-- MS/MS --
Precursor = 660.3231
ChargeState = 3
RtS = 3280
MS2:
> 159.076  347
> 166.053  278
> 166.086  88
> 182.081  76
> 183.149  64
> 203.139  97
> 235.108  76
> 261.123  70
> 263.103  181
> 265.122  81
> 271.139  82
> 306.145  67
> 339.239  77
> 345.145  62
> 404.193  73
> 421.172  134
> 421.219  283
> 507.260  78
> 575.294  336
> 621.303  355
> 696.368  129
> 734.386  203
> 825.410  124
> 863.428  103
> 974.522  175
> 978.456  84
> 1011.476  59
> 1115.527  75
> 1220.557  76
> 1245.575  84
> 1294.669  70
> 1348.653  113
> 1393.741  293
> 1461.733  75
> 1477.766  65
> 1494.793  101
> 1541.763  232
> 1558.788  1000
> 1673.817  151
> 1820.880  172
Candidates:
- SAFDPLKNQDEINKNVM(ox) | very strong, 99%
PTMs: oxidation on M17; Elemental formula: C84H135N23O30S; Calculated mass: 1977.9466 Da; Share of listed intensity explained: 67%; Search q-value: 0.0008; Observed mass: 1977.947 Da; Residues the ladder does not order: S1-A2, N8-Q9, K14-N15
Fragment ions: b2 (159.076), y1 (166.053), int. FD-CO (235.108), int. FD (263.103), y2 (265.122), b3 (306.145), int. PLK (339.239), b4 (421.172), y4 (507.260), y5 (621.303), int. PLKNQD (696.368), y6 (734.386), y7 (863.428), y8 (978.456), y10 (1220.557), b11 (1245.575), y11 (1348.653), y12 (1461.733), y13-CH4SO (1494.793), y13-NH3 (1541.763), y13 (1558.788), y14 (1673.817), y15 (1820.880)

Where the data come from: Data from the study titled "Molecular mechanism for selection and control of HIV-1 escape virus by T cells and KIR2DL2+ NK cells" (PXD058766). Species listed for the study: Homo sapiens and Human immunodeficiency virus 1. Sample details: strain: CD4.221-C*12:02; material: B lymphoblastoid cells; treatment: HIV-1 NL4-3 PolV472A infection; genotype: virus Pol V472A mutant; time: 3 days post infection; extract: HLA class I peptides (W6/32 immunoprecipitation); fraction: odd fraction pool. Which protease was used? None; the peptides were measured undigested. Instrument = Q Exactive HF.